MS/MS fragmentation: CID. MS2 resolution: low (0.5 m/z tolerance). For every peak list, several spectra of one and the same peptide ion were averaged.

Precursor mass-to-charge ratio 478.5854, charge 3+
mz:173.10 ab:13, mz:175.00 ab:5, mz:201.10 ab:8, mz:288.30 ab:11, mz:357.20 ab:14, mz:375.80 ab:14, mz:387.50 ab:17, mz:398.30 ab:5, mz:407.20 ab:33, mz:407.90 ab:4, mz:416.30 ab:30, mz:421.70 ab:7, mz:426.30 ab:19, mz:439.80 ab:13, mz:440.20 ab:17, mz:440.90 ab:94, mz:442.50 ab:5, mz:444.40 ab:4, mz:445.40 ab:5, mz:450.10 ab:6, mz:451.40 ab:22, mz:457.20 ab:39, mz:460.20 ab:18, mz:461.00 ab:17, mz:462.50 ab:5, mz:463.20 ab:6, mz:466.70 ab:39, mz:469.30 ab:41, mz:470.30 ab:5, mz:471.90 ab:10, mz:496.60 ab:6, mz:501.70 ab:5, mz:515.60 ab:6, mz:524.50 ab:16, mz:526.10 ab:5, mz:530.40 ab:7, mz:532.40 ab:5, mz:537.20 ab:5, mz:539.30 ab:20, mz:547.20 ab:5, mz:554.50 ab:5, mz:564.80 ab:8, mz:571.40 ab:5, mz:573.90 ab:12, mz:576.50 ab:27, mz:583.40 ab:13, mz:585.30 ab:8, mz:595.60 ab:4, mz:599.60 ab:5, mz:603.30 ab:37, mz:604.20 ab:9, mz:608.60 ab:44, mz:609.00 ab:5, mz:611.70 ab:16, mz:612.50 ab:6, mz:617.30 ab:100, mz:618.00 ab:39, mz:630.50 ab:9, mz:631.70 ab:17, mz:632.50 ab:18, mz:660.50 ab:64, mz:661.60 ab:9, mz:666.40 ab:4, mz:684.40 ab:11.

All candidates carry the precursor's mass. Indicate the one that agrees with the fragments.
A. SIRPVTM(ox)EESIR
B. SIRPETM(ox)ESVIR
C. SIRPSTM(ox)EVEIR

B = SIRPETM(ox)ESVIR. Matching b and y ions: 10 for A, 16 for B and 9 for C.

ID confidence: almost certain
Assignments: y(10) 2+ 617.30, y(5) 603.30, b(7)-H2O 2+ 407.20, b(7) 2+ 416.30, y(9) 2+ 539.30, y(7) 2+ or a(4) 426.30, b(9) 2+ 524.50, y(6) 2+ 375.80, b(3) 357.20, b(5) 583.40, a(2) 173.10, b(10) 2+ 573.90, b(6) 684.40, y(2) 288.30, y(5) iso1 604.20, b(11) 2+ 630.50, y(5)-H2O 585.30, b(2) 201.10, y(1) 175.00